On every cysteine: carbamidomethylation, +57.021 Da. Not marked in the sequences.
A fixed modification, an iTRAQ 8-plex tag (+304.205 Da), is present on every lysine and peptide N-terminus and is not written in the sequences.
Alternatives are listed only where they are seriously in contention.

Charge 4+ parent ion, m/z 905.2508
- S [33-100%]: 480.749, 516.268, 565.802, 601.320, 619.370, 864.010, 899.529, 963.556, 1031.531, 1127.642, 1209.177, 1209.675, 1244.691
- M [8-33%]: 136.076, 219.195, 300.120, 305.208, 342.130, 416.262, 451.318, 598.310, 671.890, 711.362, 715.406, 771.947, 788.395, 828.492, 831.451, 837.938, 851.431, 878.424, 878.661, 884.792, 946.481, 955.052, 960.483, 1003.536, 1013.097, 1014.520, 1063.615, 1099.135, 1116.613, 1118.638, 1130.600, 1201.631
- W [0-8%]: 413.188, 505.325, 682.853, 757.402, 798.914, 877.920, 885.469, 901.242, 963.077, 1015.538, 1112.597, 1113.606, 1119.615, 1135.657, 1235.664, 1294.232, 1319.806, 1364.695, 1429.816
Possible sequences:
1. SINPDEAVAYGATVQAAILSGADKSEK [confident]
Modified residues: only the fixed ones
Elemental formula: C137[13C]21H261N40[15N]3O52
Precursor mass error: +0.7 ppm
Intensity explained: 57%
Cleavages seen: 19 of 26
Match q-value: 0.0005
From protein: Protein heat shock protein Hsp70 (HSP70A, B7FQ84)
Residues: 363-389
Species: Phaeodactylum tricornutum
Observed mass: 3616.974 Da
Peak identities: 451.318 (y1), 671.890 (y7^2+), 1429.816 (y8), 715.406 (y8^2+), 771.947 (y9^2+), 828.492 (y10^2+), 864.010 (y11^2+), 899.529 (y12^2+), 963.556 (y13^2+), 1013.097 (y14^2+), 1063.615 (y15^2+), 1099.135 (y16^2+), 1127.642 (y17^2+), 1209.177 (y18^2+), 1244.691 (y19^2+), 1294.232 (y20^2+), 505.325 (b2), 619.370 (b3), 831.451 (b5), 960.483 (b6), 1031.531 (b7), 1130.600 (b8), 1201.631 (b9), 1364.695 (b10), 955.052 (y13-NH3^2+), 1118.638 (y17-H2O^2+), 1112.597 (b8-H2O), 1003.536 (a7), 342.130 (int PDE), 136.076 (immonium Y), 1113.606 (b8-H2O isotope), 1209.675 (y18^2+ isotope)

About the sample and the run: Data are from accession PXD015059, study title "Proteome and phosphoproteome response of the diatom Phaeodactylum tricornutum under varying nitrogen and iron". The sample was obtained from Phaeodactylum tricornutum. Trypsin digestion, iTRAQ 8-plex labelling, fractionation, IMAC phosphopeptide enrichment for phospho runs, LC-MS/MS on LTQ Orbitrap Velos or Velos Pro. The digesting enzyme was trypsin. Data acquired on LTQ Orbitrap Velos.